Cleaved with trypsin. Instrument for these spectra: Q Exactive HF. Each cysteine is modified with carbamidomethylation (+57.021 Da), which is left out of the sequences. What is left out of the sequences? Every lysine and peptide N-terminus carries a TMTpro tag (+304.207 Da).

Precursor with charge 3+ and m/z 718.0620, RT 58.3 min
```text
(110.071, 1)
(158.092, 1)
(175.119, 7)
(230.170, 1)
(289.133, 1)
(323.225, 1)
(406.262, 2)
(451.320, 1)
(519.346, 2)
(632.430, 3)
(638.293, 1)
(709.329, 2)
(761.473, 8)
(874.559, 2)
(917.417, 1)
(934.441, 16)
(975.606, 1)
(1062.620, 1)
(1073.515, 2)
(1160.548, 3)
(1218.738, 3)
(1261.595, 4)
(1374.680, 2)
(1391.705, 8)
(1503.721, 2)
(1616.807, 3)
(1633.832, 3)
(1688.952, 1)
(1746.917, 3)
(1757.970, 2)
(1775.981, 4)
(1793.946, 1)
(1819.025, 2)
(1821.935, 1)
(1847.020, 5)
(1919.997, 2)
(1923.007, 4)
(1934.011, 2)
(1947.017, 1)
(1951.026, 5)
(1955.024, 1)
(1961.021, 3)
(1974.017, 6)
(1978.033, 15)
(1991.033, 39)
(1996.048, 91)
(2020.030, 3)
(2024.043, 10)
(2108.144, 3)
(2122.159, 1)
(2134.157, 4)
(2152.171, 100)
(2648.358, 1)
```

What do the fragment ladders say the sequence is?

Precursor m/z 718.0620, charge 3+, neutral mass 2151.164 Da.

y series, C-terminal end first, starting from the mass of water plus a proton (19.018):
y1 175.119: +156.101 = R
y ion 638.293: +463.174 = residues left unassigned
y ion 709.329: +71.036 = A
y ion 934.441: +225.112 = perhaps P + Q (order unknown)
y ion 1391.705: +457.264 = residues left unassigned
y ion 1633.832: +242.127 = perhaps E + L/I (order unknown)
y ion 1746.917: +113.085 = L/I
How far from the last y ion to MH+? 405.25 = T with the terminal +304.21

b series, reading in from the N-terminus, initial value a proton (1.007):
b1 406.262: +405.255 = T with the terminal +304.21
b2 519.346: +113.084 = L/I
b3 632.430: +113.084 = L/I
b4 761.473: +129.043 = E
b5 874.559: +113.086 = L/I
b6 975.606: +101.047 = T
b8 1218.738: +243.132 = perhaps R + S (order unknown)
b ion 1688.952: +470.214 = residues left unassigned
b ion 1775.981: +87.029 = S
b ion 1847.020: +71.039 = A
Gap from the last b ion to MH+ - H2O: 287.14 = perhaps M + R, or T + W (order unknown)

The complement of y 638.293 lies 174.07 from b 1688.952: tentatively S + S
The complement of y 175.119 lies 131.04 from b 1847.020: M

These steps get as far as TLLELT{243.132}{225.112}A{174.07}SAMR, leaving the gaps open. Mass does not tell L from I, so L stands for either.

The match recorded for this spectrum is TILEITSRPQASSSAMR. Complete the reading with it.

SR accounts for the 243.132 gap (calc. 243.133).
PQ accounts for the 225.112 gap (calc. 225.111).
SS accounts for the 174.07 gap (calc. 174.064).
Peptide mass: 2151.164 Da (calculated).

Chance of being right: 0.99
Assignments:
158.09	y(1)-NH3
175.12	y(1)
289.13	y(2)-NH3
406.26	b(1)
519.35	b(2)
632.43	b(3)
638.29	y(6)
709.33	y(7)
761.47	b(4)
874.56	b(5)
917.42	y(9)-NH3
934.44	y(9)
975.61	b(6)
1073.52	y(10)-NH3
1160.55	y(11)-NH3
1218.74	b(8)
1261.60	y(12)-NH3
1374.68	y(13)-NH3
1391.71	y(13)
1503.72	y(14)-NH3
1616.81	y(15)-NH3
1633.83	y(15)
1688.95	b(13)
1746.92	y(16)
1757.97	b(14)-H2O
1775.98	b(14)
1819.03	a(15)
1847.02	b(15)
1961.02	b(16)-NH3
2152.17	precursor